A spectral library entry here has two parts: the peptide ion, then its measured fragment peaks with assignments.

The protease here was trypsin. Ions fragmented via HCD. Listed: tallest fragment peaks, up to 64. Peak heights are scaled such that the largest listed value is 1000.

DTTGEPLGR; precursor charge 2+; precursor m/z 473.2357
110.072  115 | 120.082  69 | 127.087  107 | 129.067  113 | 129.103  249 | 130.087  82
136.077  101 | 141.067  72 | 143.119  145 | 144.066  330 | 145.098  122 | 147.114  220
155.083  61 | 158.093  69 y1-NH3 | 159.078  151 | 171.114  180 | 173.093  127 | 175.091  60
175.120  476 y1 | 185.166  349 | 187.145  423 | 189.088  326 a2 | 197.129  290 | 199.073  191 b2-H2O
213.161  101 | 215.140  830 | 217.083  174 b2 | 221.644  138 y4++ | 225.125  126 | 226.156  81
226.459  78 | 232.142  117 y2 | 243.136  108 | 244.167  621 | 244.196  61 | 300.121  82 b3-H2O
308.162  96 | 326.173  151 | 341.185  112 | 345.227  69 y3 | 351.207  179 | 358.210  135
379.200  96 | 397.211  70 internal-GEPL | 398.216  76 | 425.256  115 y4-NH3 | 429.248  347 | 442.279  1000 y4
442.353  73 | 455.235  73 | 456.227  68 | 457.239  63 | 528.318  415 | 561.270  93
571.322  88 y5 | 599.353  351 | 618.323  156 | 628.343  543 y6 | 676.294  127 | 700.399  263
710.385  72 | 729.392  525 y7 | 733.351  511 | 832.401  362
Probability correct: 99%

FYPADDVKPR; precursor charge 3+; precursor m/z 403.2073
110.072  137 | 112.087  63 R-NH3 immonium | 113.071  118 | 120.081  973 F immonium | 129.067  104 | 129.103  285
130.087  142 | 136.076  1000 Y immonium | 141.103  198 internal-PA-CO | 143.119  53 | 147.113  244 | 155.082  61
157.134  121 | 158.094  68 y1-NH3 | 159.114  60 | 169.098  146 internal-PA | 171.114  58 | 173.129  58
174.089  73 | 175.120  503 y1 | 185.056  57 | 185.166  54 | 187.145  52 | 199.182  62
202.084  75 | 219.150  109 | 235.145  148 | 242.151  111 | 244.167  65 | 255.146  55 y2-NH3
260.199  112 | 272.173  147 y2 | 281.666  119 | 283.145  314 a2 | 288.204  424 | 312.180  74
352.691  53 | 370.243  56 | 371.230  52 | 399.154  60 internal-PADD | 400.270  66 y3 | 400.720  56 y7++
401.288  151 | 405.214  54 | 425.265  70 | 449.246  148 y8++ | 460.253  88 | 492.237  58
499.338  116 y4 | 501.345  231 | 536.285  65 | 545.334  108 | 548.789  57 | 559.323  157
562.325  87 | 600.410  61 | 602.413  69 | 607.321  103 | 614.367  123 y5 | 623.318  74
643.393  51 | 644.397  57 | 729.394  174 y6 | 800.427  243 y7
Probability correct: 99%

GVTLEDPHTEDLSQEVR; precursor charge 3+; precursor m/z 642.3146
110.072  592 H immonium | 115.087  67 | 120.081  218 | 129.103  1000 a2 | 130.087  191 | 136.076  435
143.119  206 | 147.113  316 | 157.098  153 b2 | 166.062  74 | 171.114  101 | 171.150  468
175.120  288 y1 | 183.150  77 | 187.145  275 | 195.088  68 | 197.129  82 | 199.145  334
200.104  67 | 201.124  84 | 211.145  67 | 215.140  135 | 228.136  65 | 235.120  376
240.135  125 b3-H2O | 244.167  70 | 248.162  93 | 258.146  91 b3 | 270.182  202 | 274.188  67 y2
276.168  75 | 567.278  70 | 575.796  72 | 598.292  88 y10-H2O++ | 599.280  56 | 607.297  111 y10++
635.320  206 | 644.381  572 | 646.817  129 y11-H2O++ | 647.328  57 | 655.822  271 y11++ | 698.460  362
731.407  76 y6 | 737.331  61 | 812.505  170 | 816.418  57 | 831.505  72 | 846.438  64 y7
859.413  86 | 867.452  71 | 877.423  67 | 883.542  85 | 911.543  126 | 940.563  324
945.544  88 | 975.480  98 y8 | 1011.601  195 | 1022.477  66 | 1053.529  101 | 1058.520  64 y9-H2O
1076.526  260 y9 | 1082.638  437 | 1150.579  82 | 1310.634  59 y11
Probability correct: 99%